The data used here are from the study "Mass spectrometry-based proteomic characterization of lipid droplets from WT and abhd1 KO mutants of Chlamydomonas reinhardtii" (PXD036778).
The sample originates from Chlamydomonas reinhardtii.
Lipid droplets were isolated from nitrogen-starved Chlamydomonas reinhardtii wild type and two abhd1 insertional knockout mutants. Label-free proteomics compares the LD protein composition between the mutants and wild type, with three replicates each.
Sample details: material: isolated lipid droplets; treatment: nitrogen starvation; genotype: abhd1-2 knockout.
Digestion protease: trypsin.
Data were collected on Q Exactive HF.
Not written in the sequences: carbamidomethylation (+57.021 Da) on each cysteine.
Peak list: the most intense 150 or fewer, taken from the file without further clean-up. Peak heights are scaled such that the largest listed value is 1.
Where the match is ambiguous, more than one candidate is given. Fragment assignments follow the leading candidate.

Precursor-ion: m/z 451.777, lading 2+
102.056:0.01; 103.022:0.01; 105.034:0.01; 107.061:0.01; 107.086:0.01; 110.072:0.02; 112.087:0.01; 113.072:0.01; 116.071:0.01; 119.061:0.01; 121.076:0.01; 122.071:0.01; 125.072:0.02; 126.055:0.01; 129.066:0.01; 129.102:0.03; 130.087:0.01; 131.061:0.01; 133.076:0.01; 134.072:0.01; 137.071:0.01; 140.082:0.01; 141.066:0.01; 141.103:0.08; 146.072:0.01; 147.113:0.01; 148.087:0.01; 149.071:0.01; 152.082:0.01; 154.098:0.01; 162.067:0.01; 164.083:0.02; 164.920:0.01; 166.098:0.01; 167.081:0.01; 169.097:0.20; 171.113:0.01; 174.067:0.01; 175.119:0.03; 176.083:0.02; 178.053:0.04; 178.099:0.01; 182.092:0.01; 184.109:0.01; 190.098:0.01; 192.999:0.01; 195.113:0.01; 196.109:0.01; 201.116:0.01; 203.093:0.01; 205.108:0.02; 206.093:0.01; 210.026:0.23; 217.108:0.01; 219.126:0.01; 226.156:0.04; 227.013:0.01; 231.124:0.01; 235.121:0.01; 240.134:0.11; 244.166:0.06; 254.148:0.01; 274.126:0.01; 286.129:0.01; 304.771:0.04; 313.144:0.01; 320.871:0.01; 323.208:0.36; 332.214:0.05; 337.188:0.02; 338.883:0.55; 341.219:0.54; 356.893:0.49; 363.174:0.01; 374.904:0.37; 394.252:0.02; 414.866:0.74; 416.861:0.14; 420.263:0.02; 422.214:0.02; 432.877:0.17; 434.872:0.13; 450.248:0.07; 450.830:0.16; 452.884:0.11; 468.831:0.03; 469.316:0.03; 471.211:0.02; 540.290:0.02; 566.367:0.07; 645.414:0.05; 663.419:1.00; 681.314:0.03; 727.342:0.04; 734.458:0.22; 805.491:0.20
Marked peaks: y1-H2O = 129.102, y1-NH3 = 130.087, a2 = 141.103, y1 = 147.113, b2 = 169.097, int. PP = 195.113, y2-H2O = 226.156, b3 = 240.134, y2 = 244.166, y3-H2O = 323.208, y6^2 = 332.214, b4 = 337.188, y3 = 341.219, int. PPKP = 420.263, y4 = 469.316, y5 = 566.367, y6 = 663.419, y7 = 734.458, y8 = 805.491
Best candidate: PAAPPKPPK (confident, 99%)
PTMs: none
Molecular formula: C43H71N11O10
Explained intensity: 44%
Cleavages seen: 8 of 8
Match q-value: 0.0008
Termini: one end was not made by the enzyme